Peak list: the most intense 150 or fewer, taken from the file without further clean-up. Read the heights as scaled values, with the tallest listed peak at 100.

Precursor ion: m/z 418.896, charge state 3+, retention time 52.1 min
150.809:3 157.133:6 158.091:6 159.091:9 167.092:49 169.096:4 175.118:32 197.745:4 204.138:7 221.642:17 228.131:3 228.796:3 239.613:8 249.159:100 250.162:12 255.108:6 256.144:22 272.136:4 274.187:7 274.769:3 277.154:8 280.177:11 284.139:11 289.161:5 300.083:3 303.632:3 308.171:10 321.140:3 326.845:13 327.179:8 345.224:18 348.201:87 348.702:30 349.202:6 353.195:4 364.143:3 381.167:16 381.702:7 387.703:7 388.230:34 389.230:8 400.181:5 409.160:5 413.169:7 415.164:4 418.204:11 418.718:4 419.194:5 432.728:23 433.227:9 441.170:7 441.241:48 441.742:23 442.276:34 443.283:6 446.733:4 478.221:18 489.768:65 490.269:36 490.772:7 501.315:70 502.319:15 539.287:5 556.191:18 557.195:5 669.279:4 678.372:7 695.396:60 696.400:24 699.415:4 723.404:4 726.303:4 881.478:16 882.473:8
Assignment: YIPWH(cam)IVNR
Match probability: 0.90
PTMs: carbamidomethylation on H5 | Monoisotopic mass: 1253.6669 Da | Share of listed intensity explained: 73% | Precursor neutral mass: 1253.666 Da | Residues whose order the peaks leave open: Y1-I2
Labelled peaks: 249.159 a2, 348.201 y5^2+, 501.315 y4, 489.768 y7^2+, 695.396 y5, 441.241 y6^2+, 490.269 y7^2+ isotope, 388.230 y3, 175.118 y1, 348.702 y5^2+ isotope, 696.400 y5 isotope, 432.728 y6-17^2+, 441.742 y6^2+ isotope, 256.144 internal PW-28, 478.221 internal PWH(cam), 881.478 y6, 381.167 internal WH(cam), 502.319 y4 isotope, 326.845 y7^3+, 250.162 a2 isotope, 280.177 internal H(cam)I-28, 284.139 internal PW, 308.171 internal H(cam)I, 159.091 immonium W, 433.227 y6-17^2+ isotope, 327.179 y7^3+ isotope, 277.154 b2, 389.230 y3 isotope, 678.372 y5-17, 490.772 y7^2+ 2nd isotope, 158.091 y1-17, 349.202 y5^2+ 2nd isotope, 289.161 y2, 272.136 y2-17

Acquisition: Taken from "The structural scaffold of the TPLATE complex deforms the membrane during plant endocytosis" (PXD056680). The sample derives from Arabidopsis thaliana. Digestion protease: trypsin.